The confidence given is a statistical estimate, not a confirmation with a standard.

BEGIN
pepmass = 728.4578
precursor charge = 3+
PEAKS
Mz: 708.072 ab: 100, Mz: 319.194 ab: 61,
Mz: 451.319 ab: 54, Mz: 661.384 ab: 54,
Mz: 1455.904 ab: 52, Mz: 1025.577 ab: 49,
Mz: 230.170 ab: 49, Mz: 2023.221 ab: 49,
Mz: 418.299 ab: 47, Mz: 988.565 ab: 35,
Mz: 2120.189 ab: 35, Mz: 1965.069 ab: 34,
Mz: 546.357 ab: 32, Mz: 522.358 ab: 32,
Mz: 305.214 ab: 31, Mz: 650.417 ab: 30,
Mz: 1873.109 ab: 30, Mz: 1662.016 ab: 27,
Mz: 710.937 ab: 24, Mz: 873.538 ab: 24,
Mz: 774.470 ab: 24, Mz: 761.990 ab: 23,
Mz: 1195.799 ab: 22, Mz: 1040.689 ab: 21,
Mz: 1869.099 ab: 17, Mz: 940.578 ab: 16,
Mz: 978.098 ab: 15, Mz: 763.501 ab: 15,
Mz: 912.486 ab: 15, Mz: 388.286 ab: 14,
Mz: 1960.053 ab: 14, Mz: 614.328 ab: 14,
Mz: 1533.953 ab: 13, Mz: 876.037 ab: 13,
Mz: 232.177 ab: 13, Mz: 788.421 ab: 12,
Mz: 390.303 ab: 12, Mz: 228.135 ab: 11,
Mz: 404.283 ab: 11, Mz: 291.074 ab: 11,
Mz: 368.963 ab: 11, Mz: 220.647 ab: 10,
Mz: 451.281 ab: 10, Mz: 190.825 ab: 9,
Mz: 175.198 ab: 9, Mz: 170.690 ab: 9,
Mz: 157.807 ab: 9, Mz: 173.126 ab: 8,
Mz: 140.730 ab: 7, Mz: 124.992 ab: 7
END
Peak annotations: 451.319 y1; 522.358 y2; 650.417 y3; 763.501 y4; 1195.799 y5; 761.990 y8^2; 418.299 b1; 546.357 b2; 661.384 b3; 774.470 b4; 873.538 b5; 988.565 b6; 710.937 b7^2; 1533.953 b8; 1662.016 b9; 390.303 a1; 305.214 tag ion
Candidate sequences:
- [TMTpro]-LQDLVDK[TMTpro]LQAK[TMTpro] | very strong
Mods: a TMTpro tag on the N-terminus, a TMTpro tag on K7 and a TMTpro tag on K11
Precursor error: +0.4 ppm
Measured neutral mass: 2182.352 Da
Stretches of unproven order: none

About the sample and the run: The biological material was derived from Mus musculus. Experimental condition: strain: C57BL/6J; genotype: wild type; mixed in run: ages 6, 15, 24 and 30 months. Proteins were digested with trypsin. The mass spectrometer was Orbitrap Fusion Lumos.